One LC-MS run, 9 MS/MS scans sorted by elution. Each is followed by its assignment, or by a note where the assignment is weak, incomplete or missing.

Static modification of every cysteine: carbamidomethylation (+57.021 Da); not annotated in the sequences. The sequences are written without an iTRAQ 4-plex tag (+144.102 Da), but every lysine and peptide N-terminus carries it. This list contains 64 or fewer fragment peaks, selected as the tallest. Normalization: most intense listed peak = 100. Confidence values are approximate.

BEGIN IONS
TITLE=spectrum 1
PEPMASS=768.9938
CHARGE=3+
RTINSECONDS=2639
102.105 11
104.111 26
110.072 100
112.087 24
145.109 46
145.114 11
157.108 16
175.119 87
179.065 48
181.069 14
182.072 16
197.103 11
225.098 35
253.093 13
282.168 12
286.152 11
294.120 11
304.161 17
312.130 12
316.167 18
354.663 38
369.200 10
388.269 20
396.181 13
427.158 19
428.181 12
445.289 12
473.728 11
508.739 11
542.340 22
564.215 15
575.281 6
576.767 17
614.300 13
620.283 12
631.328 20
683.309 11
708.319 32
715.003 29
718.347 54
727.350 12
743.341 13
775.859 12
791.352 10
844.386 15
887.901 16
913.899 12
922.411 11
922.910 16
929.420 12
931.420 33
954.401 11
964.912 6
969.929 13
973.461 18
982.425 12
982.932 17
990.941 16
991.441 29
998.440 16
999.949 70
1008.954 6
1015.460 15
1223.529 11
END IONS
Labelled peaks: H immonium = 110.072 | y1 = 175.119 | tag ion = 145.109 | b5 2+ = 354.663 | b5 = 708.319 | R-NH3 immonium = 112.087 | y5 = 631.328 | SSHD internal = 427.158 | y5 2+ = 316.167 | y9-H3PO4 2+ = 576.767 | y2 = 304.161 | y1-H2O = 157.108 | y5-NH3 = 614.300 | y6-NH3 = 743.341 | b1 = 282.168 | y7-NH3 = 929.420 | SSH internal = 312.130 | b6 2+ = 428.181 | y10-H3PO4 2+ = 620.283 | y2-H2O = 286.152 | y7 2+ = 473.728 | SSH-H2O internal = 294.120 | b6-CH4SO = 791.352 | b2 = 369.200 | b4-H2O = 575.281
Peptide call: HSSHDM(+15.99)LSHS(+79.97)WEGNRER, probability 0.90 / HSSHDM(+15.99)LS(+79.97)HSWEGNRER, probability 0.10
The peaks do not settle the modification site.

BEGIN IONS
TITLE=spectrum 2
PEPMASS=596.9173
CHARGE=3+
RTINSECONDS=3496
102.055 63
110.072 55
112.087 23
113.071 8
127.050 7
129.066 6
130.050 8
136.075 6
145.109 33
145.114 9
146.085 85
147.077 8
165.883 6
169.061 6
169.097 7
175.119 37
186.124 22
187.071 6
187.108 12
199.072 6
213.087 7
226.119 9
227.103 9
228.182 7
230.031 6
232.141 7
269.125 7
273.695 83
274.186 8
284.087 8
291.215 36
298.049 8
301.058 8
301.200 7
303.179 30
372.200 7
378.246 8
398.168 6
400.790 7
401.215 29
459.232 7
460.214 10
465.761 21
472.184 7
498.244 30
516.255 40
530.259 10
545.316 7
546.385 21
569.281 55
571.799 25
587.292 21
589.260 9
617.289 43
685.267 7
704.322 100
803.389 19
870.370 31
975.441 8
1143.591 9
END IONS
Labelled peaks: y6 = 704.322 | E immonium = 102.055 | y5 = 617.289 | b5-H3PO4 = 516.255 | tag ion = 145.109 | b2 = 303.179 | y3 = 401.215 | R-NH3 immonium = 112.087 | b6-H3PO4 = 587.292 | y7 = 803.389 | SSER internal = 460.214 | y4 = 530.259 | y2-H2O = 227.103 | y9 = 975.441 | b6 = 685.267 | b4-H3PO4 = 459.232 | b1 = 232.141 | b3-H3PO4 = 372.200
Peptide call: SAS(+79.97)SGAEGDVSSEREP, probability 0.70 / SASS(+79.97)GAEGDVSSEREP, probability 0.30
The peaks do not settle the modification site.

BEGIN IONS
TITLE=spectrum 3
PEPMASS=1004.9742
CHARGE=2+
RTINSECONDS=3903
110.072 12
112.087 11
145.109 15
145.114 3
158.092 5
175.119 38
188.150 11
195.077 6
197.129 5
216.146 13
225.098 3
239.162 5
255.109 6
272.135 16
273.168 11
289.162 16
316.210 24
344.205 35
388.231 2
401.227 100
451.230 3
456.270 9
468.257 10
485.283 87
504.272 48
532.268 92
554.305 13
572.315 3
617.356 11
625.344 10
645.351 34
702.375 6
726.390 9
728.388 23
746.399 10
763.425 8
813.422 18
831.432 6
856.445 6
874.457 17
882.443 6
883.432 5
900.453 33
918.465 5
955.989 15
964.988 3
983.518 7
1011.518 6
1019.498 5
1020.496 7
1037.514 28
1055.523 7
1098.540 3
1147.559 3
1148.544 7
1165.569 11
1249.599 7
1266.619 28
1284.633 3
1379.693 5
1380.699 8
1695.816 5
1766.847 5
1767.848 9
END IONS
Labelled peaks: b4 = 401.227 | b5 = 532.268 | y4 = 485.283 | a5 = 504.272 | y1 = 175.119 | b3 = 344.205 | b6 = 645.351 | y9-H3PO4 = 900.453 | y10-H3PO4 = 1037.514 | y12-H3PO4 = 1266.619 | a3 = 316.210 | b7-H2O = 728.388 | y8-H3PO4 = 813.422 | b8 = 874.457 | y2 = 289.162 | y2-NH3 = 272.135 | tag ion = 145.109 | prec-H3PO4 2+ = 955.989 | y5-H3PO4 = 554.305 | b1 = 216.146 | H immonium = 110.072 | a6 = 617.356 | a1 = 188.150 | R-NH3 immonium = 112.087 | y11-H3PO4 = 1165.569 | b2 = 273.168 | y4-NH3 = 468.257 | b7 = 746.399 | y6-H3PO4 = 625.344 | y7-H3PO4 = 726.390 | y13-H3PO4 iso1 = 1380.699 | a9 = 983.518 | b8-H2O = 856.445 | b9 = 1011.518 | y1-NH3 = 158.092 | y13-H3PO4 = 1379.693 | y17-H3PO4 = 1695.816 | PV internal = 197.129 | HS internal = 225.098 | b10 = 1098.540 | y3 = 388.231
Peptide call: AGAGMITQHSSTAS(+79.97)PVNR, probability 0.98

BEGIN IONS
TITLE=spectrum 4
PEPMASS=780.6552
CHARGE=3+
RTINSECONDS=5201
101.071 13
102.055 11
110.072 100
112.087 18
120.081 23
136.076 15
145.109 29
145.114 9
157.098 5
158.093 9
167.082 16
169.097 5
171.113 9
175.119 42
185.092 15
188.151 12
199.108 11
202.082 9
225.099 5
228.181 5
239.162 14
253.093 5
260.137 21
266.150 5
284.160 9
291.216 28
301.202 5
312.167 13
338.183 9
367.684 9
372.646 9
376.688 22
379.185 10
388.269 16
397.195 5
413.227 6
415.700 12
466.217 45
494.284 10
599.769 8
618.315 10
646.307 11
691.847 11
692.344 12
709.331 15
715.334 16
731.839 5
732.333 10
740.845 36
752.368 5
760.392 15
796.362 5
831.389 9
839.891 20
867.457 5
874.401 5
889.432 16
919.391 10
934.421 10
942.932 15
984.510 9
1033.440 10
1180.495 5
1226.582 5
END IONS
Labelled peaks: H immonium = 110.072 | b3-H3PO4 = 466.217 | y1 = 175.119 | y12-H3PO4 2+ = 740.845 | tag ion = 145.109 | F immonium = 120.081 | y5 2+ = 376.688 | b1 = 260.137 | y14-H3PO4 2+ = 839.891 | R-NH3 immonium = 112.087 | Y immonium = 136.076 | y4 2+ = 312.167 | E immonium = 102.055 | PT internal = 199.108 | b2-H2O = 379.185 | y3 = 494.284 | y2 = 338.183 | y1-NH3 = 158.093 | b5-H2O 2+ = 372.646 | NS internal = 202.082 | PT-CO internal = 171.113 | y5-H2O 2+ = 367.684 | b2 = 397.195 | y5 = 752.368
Peptide call: DHS(+79.97)PTPS(+79.97)VFNSDEERYR, probability 0.40 / DHS(+79.97)PTPSVFNS(+79.97)DEERYR, probability 0.40 / DHS(+79.97)PT(+79.97)PSVFNSDEERYR, probability 0.15
The peaks do not settle the modification site.

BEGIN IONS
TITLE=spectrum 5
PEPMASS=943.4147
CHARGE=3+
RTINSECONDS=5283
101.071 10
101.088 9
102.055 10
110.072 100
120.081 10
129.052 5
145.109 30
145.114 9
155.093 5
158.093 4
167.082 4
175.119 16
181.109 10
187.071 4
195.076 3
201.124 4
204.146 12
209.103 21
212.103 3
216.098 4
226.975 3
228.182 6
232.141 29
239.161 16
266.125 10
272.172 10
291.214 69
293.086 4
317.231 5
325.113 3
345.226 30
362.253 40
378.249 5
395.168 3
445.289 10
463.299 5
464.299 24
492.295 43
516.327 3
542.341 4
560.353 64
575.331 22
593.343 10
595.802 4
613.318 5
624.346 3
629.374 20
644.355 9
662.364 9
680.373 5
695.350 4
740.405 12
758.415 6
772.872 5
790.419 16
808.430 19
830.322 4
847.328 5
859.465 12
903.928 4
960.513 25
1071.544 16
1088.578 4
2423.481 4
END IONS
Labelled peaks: H immonium = 110.072 | y1 = 291.214 | y4 = 560.353 | b3 = 492.295 | y2 = 362.253 | b2 = 345.226 | tag ion = 145.109 | b1 = 232.141 | y8-H3PO4 = 960.513 | a3 = 464.299 | b4-H2O = 575.331 | AH internal = 209.103 | y5-H3PO4 = 629.374 | b6 = 808.430 | b6-H2O = 790.419 | y7-H3PO4 = 859.465 | a1 = 204.146 | HQ internal = 266.125 | E immonium = 102.055 | AH-CO internal = 181.109 | y3-H2O = 445.289 | Q immonium = 101.071 | F immonium = 120.081 | b4 = 593.343 | b5-H2O = 662.364 | y6-H3PO4 = 758.415 | y10-H3PO4 2+ = 613.318 | b5 = 680.373 | y3 = 463.299 | a2 = 317.231 | y4-H2O = 542.341 | y9-H3PO4 = 1088.578 | GE internal = 187.071 | SQ internal = 216.098 | GEAH internal = 395.168
Peptide call: SLFTSQSS(+79.97)GEGEAHQTTES(+79.97)PTAK, probability 0.60 / SLFTSQS(+79.97)SGEGEAHQTTES(+79.97)PTAK, probability 0.40
The peaks do not settle the modification site.

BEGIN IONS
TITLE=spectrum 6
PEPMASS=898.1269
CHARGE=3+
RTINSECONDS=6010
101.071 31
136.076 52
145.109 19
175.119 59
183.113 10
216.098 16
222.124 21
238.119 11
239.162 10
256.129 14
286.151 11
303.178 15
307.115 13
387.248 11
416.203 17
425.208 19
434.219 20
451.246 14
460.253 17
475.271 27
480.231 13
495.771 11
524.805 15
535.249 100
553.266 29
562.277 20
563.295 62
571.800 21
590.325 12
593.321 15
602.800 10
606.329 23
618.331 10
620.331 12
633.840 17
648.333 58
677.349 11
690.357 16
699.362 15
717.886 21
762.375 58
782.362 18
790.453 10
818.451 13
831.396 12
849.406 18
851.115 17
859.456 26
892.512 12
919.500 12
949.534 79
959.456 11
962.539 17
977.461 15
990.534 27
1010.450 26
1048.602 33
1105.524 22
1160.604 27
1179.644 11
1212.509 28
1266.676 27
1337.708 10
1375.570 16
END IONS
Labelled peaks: y8 = 949.534 | y5 = 563.295 | y1 = 175.119 | y9 = 1048.602 | y8 2+ = 475.271 | y11 = 1266.676 | b8 = 990.534 | b10-H3PO4 = 1160.604 | y13 2+ = 717.886 | tag ion = 145.109 | y11 2+ = 633.840 | a8 = 962.539 | b7 2+ = 460.253 | y9 2+ = 524.805 | b7-H2O 2+ = 451.246 | PAS internal = 256.129 | b6 = 818.451 | y10 2+ = 590.325 | b7 = 919.500 | y7 = 892.512 | PAS-H2O internal = 238.119 | b8 2+ = 495.771 | GGK internal = 387.248 | y10 = 1179.644 | y12 = 1337.708 | a6 = 790.453 | b4 = 618.331
Peptide call: SRTESITATS(+79.97)PASMVGGKPGSFR, probability 0.75 / SRTESITAT(+79.97)SPASMVGGKPGSFR, probability 0.15
The peaks do not settle the modification site.
Likely co-fragmented peptide: TSSDLNSQQVLYSDNNGYQMQR, charge 3, m/z 898.08; its peaks: y2 = 303.178 | y3 = 434.219 | b4 = 535.249 | y4 = 562.277 | b5 = 648.333 | b6 = 762.375 | y6 = 782.362 | b7 = 849.406 | b8 = 977.461 | y8 = 1010.450 | b9 = 1105.524 | y10 = 1212.509 | y11 = 1375.570

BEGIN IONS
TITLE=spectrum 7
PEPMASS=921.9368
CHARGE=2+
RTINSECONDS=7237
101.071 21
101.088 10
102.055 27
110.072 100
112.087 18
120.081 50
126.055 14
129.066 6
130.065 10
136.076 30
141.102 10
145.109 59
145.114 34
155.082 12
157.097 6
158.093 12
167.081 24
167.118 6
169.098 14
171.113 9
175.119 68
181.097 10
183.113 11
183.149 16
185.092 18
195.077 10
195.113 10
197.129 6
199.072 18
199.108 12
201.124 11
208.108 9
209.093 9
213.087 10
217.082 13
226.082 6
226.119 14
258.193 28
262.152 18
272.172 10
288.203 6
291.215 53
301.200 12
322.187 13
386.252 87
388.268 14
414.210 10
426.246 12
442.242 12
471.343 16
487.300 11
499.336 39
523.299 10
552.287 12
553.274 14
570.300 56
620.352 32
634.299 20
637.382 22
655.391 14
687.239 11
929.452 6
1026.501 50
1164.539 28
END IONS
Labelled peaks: b2 = 386.252 | y1 = 175.119 | tag ion = 145.109 | y5-CH4SO = 570.300 | F immonium = 120.081 | y9-CH4SO = 1026.501 | b3 = 499.336 | b1 = 258.193 | Q immonium = 101.071 | y5 = 634.299 | y2 = 262.152 | R-NH3 immonium = 112.087 | a3 = 471.343 | b5-H3PO4 = 655.391 | y1-NH3 = 158.093 | y4-CH4SO = 442.242 | y8-CH4SO = 929.452
Peptide call: LQISS(+79.97)PPFDQPM(+15.99)SR, probability 0.70 / LQIS(+79.97)SPPFDQPM(+15.99)SR, probability 0.25
The peaks do not settle the modification site.

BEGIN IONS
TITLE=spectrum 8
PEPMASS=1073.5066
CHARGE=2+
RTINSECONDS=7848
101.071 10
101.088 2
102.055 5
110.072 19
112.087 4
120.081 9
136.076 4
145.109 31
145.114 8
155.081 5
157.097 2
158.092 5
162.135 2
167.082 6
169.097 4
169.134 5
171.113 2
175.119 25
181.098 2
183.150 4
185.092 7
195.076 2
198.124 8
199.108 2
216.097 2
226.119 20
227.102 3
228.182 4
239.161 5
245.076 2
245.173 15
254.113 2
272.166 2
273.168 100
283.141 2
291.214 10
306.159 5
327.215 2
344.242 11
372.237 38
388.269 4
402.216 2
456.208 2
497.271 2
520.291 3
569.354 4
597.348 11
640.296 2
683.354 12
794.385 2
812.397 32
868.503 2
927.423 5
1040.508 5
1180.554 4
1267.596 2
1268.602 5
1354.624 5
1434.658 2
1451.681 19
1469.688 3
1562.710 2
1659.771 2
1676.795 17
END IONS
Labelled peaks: b1 = 273.168 | b2 = 372.237 | y6 = 812.397 | tag ion = 145.109 | y1 = 175.119 | PQ internal = 226.119 | y13-H3PO4 = 1451.681 | y15-H3PO4 = 1676.795 | a1 = 245.173 | y5 = 683.354 | a2 = 344.242 | b4 = 597.348 | Q immonium = 101.071 | PQ-CO internal = 198.124 | PS internal = 185.092 | PS-H2O internal = 167.082 | y12-H3PO4 = 1354.624 | y1-NH3 = 158.092 | y2 = 306.159 | E immonium = 102.055 | y7 = 927.423 | y8 = 1040.508 | R-NH3 immonium = 112.087 | Y immonium = 136.076 | a4 = 569.354 | y4 = 520.291 | y6-H2O = 794.385 | DE internal = 245.076 | PS-CO internal = 157.097 | y11-H3PO4 = 1267.596 | y3-NH3 = 402.216
Peptide call: QVPQPSSAS(+79.97)LDEYTLMR, probability 0.60 / QVPQPSS(+79.97)ASLDEYTLMR, probability 0.25 / QVPQPS(+79.97)SASLDEYTLMR, probability 0.10
The peaks do not settle the modification site.

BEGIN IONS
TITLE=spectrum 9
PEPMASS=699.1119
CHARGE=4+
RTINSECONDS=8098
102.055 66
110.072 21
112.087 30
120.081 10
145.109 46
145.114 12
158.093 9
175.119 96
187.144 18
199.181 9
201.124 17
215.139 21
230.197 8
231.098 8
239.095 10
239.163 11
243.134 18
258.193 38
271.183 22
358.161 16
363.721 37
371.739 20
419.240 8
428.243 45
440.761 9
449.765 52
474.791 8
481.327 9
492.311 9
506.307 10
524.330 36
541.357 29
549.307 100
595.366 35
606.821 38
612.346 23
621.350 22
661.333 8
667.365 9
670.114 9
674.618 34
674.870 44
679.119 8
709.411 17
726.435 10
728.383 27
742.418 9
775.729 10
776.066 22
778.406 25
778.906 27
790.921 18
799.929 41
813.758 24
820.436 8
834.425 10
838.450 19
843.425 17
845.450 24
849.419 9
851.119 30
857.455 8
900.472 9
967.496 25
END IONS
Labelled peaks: y9 2+ = 549.307 | y1 = 175.119 | E immonium = 102.055 | b7-H3PO4 2+ = 449.765 | tag ion = 145.109 | y7 2+ = 428.243 | prec-H3PO4 4+ iso1 = 674.870 | b13-H3PO4 2+ = 799.929 | b1 = 258.193 | y10 2+ = 606.821 | y6 2+ = 363.721 | y4-NH3 = 524.330 | y5-NH3 = 595.366 | prec-H3PO4 4+ = 674.618 | R-NH3 immonium = 112.087 | y4 = 541.357 | y13 2+ iso1 = 778.906 | y13 2+ = 778.406 | y8-NH3 = 967.496 | b10-H3PO4 2+ = 621.350 | y4 2+ = 271.183 | TL internal = 215.139 | b5 2+ = 371.739 | y7-NH3 = 838.450 | LE internal = 243.134 | TL-CO internal = 187.144 | y6-NH3 = 709.411 | IS internal = 201.124 | LED internal = 358.161 | b8-H3PO4 2+ = 506.307 | y6 = 726.435 | y1-NH3 = 158.093 | b12-H3PO4 2+ = 742.418 | a1 = 230.197 | ET internal = 231.098 | b10-H2O 2+ = 661.333 | y7-H2O 2+ = 419.240
Peptide call: LISQRSS(+79.97)LETLEDIEENAPLRR, probability 0.60 / LISQRS(+79.97)SLETLEDIEENAPLRR, probability 0.35
The peaks do not settle the modification site.

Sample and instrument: Source species: Mus musculus. Recorded for this sample: material: primary astrocytes; extract: singly phosphorylated peptides; fraction: 2. The digest was prepared with trypsin. Recorded on Q Exactive.